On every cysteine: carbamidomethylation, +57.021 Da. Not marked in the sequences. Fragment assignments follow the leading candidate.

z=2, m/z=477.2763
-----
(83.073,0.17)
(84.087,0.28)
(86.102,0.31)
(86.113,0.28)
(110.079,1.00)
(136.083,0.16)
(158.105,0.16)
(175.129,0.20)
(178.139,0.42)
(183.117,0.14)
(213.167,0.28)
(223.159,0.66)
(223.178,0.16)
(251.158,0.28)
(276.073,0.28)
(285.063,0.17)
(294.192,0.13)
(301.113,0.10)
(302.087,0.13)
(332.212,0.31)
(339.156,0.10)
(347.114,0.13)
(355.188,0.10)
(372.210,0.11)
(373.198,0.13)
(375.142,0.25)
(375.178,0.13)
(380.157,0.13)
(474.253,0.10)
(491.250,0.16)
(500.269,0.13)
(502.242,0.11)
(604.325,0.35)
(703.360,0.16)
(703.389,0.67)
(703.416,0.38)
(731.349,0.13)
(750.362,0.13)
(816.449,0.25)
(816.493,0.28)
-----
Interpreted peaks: 175.13 [y1]; 223.16 [a2]; 251.16 [b2]; 332.21 [b3-H2O]; 373.20 [internal LVC]; 375.14 [y3-NH3]; 491.25 [y4]; 604.33 [y5]; 703.39 [y6]; 816.49 [y7]
Assignment: HIVLVCGR
Assignment confidence: very high, 99%
Alternative assignments: none
PTMs: only the fixed ones
Formula: C41H72N14O10S
Theoretical neutral mass: 952.5277 Da
Precursor mass error: +10.9 ppm
From protein: tRNA (Guanosine(37)-N1)-methyltransferase TrmD (EC518_13055, A0A438WAS6)
Location: 64-71
Observed mass: 952.538 Da

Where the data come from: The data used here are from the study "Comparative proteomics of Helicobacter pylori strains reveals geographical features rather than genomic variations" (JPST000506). Experimental condition: organism: Helicobacter pylori. Protease used: trypsin.